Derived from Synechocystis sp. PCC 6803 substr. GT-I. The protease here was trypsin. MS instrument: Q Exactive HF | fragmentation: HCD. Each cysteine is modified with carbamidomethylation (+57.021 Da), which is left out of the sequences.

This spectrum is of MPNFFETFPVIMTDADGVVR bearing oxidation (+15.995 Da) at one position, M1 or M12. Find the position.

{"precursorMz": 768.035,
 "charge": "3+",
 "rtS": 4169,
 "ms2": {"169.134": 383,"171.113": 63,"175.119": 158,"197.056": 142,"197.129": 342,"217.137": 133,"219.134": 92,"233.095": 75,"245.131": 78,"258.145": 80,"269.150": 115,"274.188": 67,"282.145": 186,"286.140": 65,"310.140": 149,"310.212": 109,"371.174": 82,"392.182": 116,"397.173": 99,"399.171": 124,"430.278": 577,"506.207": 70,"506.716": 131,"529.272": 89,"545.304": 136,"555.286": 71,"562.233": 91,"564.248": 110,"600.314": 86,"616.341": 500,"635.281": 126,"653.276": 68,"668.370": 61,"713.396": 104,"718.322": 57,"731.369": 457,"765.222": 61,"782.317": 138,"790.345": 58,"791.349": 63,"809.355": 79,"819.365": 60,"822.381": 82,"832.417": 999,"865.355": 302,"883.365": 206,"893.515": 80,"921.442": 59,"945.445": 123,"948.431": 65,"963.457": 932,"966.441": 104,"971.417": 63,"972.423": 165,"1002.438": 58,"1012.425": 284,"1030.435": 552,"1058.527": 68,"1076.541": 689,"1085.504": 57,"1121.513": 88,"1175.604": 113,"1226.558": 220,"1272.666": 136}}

y(9)+ at 963.457, b(8)+ at 1030.435 and y(10)+ at 1076.541 can be matched with the modification on M1, but not with it on M12. It sits on M1: M(+15.99)PNFFETFPVIMTDADGVVR.

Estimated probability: 99%
Marked peaks:
int PV-CO: 169.134
y(1)+: 175.119
int PV: 197.129
int MT: 233.095
int FP: 245.131
y(2)+: 274.188
int PVI: 310.212
y(4)+: 430.278
b(4)+: 506.207
y(5)+: 545.304
y(6)+: 616.341
int PNFFE: 635.281
b(5)+: 653.276
b(6)-CH4SO+: 718.322
y(7)+: 731.369
b(6)+: 782.317
b(7)-CH4SO+: 819.365
y(8)+: 832.417
b(7)-H2O+: 865.355
b(7)+: 883.365
y(9)-H2O+: 945.445
y(9)+: 963.457
b(8)-CH4SO+: 966.441
a(8)+: 1002.438
b(8)-H2O+: 1012.425
b(8)+: 1030.435
y(10)-H2O+: 1058.527
y(10)+: 1076.541
y(11)+: 1175.604
b(10)+: 1226.558
y(12)+: 1272.666